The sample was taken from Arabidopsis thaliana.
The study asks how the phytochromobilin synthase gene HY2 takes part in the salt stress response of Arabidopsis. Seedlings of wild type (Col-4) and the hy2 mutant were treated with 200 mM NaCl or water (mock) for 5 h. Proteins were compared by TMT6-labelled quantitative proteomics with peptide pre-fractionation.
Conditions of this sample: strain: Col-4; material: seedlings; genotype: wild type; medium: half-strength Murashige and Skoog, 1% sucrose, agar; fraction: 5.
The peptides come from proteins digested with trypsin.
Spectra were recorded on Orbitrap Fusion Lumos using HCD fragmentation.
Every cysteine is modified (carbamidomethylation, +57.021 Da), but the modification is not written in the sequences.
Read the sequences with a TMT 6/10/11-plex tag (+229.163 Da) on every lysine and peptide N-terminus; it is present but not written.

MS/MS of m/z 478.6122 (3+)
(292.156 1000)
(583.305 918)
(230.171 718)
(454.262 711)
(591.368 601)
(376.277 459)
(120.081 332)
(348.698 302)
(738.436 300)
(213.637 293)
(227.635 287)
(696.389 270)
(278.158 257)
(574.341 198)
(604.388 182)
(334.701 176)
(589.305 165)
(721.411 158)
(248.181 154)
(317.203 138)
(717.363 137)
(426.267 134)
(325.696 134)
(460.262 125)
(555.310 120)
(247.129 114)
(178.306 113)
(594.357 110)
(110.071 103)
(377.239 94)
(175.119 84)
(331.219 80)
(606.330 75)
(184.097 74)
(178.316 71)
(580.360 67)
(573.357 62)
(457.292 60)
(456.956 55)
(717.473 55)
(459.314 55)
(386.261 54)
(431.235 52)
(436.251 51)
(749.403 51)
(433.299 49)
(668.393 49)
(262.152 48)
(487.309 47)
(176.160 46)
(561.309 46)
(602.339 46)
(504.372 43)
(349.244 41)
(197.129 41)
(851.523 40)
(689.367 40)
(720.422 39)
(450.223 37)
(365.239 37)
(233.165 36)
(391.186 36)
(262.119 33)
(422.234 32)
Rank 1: SHELFNTK - secure
Chemical formula: C59[13C]8H106N14[15N]2O18
Calculated monoisotopic mass: 1432.8080 Da
Explained intensity: 67%
Backbone bonds with an ion: 6 of 7
Order not fixed by the main ion series: N6-T7
Peak identities:
ion	m/z
imm H	110.071
imm F	120.081
b2(2+)	227.635
intact tag	230.171
internal FN	262.119
b3(2+)	292.156
b1	317.203
b4(2+)	348.698
y1	376.277
b5(2+)	422.234
y5(2+)	426.267
b2-H2O	436.251
b2	454.262
y2-H2O	459.314
a3	555.310
y3-H2O	573.357
y3-NH3	574.341
b3	583.305
y3	591.368
a4	668.393
b4	696.389
y4-H2O	720.422
y4-NH3	721.411
y4	738.436
y5	851.523